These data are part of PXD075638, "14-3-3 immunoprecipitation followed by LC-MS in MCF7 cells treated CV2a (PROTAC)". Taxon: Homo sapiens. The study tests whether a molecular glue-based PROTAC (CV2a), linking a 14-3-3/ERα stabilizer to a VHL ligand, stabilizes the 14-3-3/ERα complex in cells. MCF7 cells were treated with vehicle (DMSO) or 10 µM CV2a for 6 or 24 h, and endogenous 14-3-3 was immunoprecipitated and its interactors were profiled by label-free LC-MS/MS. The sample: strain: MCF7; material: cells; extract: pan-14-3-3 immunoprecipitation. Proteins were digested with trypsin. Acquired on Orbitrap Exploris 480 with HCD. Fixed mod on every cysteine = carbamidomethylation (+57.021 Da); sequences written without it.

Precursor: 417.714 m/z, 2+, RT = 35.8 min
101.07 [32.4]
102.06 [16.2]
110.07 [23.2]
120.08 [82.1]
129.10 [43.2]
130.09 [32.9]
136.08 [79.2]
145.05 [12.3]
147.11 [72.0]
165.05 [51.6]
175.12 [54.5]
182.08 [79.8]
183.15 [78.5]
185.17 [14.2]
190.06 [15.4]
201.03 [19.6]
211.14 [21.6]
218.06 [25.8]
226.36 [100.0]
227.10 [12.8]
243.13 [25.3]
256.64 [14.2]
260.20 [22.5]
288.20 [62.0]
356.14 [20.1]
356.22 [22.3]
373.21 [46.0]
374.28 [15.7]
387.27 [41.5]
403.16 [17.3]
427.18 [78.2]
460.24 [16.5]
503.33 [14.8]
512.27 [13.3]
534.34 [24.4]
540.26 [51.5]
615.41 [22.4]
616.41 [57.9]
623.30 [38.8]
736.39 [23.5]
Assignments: 182.08 y1; 136.08 imm. Y; 427.18 b4; 540.26 b5; 110.07 imm. H; 356.14 b3; 512.27 a5
Sequence: SMHAIIY - 0.95
PTMs: none | Monoisotopic mass: 833.4106 Da | Bonds covered: 4 of 6 | Protein: Unconventional myosin-Va (MYO5A, Q9Y4I1) | Position in protein: 885-891 | Organism: Homo sapiens | Measured neutral mass: 833.413 Da | Peptide ends: one end was not made by the enzyme